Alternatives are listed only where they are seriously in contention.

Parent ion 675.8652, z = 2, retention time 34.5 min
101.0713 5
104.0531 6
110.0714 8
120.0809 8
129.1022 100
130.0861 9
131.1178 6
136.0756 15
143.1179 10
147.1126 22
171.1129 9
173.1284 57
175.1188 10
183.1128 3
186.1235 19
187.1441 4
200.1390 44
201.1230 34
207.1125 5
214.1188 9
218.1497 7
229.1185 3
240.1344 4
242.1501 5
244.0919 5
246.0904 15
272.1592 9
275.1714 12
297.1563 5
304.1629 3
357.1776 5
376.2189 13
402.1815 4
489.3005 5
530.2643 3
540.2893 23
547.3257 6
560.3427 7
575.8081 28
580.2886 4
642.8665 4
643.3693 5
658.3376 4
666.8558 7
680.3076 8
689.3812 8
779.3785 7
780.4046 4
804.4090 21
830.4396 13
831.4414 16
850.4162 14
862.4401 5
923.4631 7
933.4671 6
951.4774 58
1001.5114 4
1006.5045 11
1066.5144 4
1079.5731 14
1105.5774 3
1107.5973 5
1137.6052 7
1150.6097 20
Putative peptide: SIAKFDEALTGAK 0.99
PTMs: none
Elemental formula: C60H99N15O20
Calculated mass: 1349.7191 Da
Mass error: -2.4 ppm
Matched intensity: 65%
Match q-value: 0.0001
Observed mass: 1349.716 Da
Order taken from the database: S1-I2
Fragment annotation: 120.0809 -> immonium F, 129.1022 -> y1-18, 130.0861 -> y1-17, 147.1126 -> y1, 173.1284 -> a2, 183.1128 -> b2-18, 200.1390 -> y2-18, 201.1230 -> b2, 218.1497 -> y2, 272.1592 -> b3, 275.1714 -> y3, 376.2189 -> y4, 489.3005 -> y5, 540.2893 -> y10^2, 547.3257 -> b5, 560.3427 -> y6, 575.8081 -> y11^2, 666.8558 -> precursor-18^2, 689.3812 -> y7, 804.4090 -> y8, 933.4671 -> y9-18, 951.4774 -> y9, 1079.5731 -> y10, 1150.6097 -> y11

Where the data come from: Digestion of the proteins employed trypsin.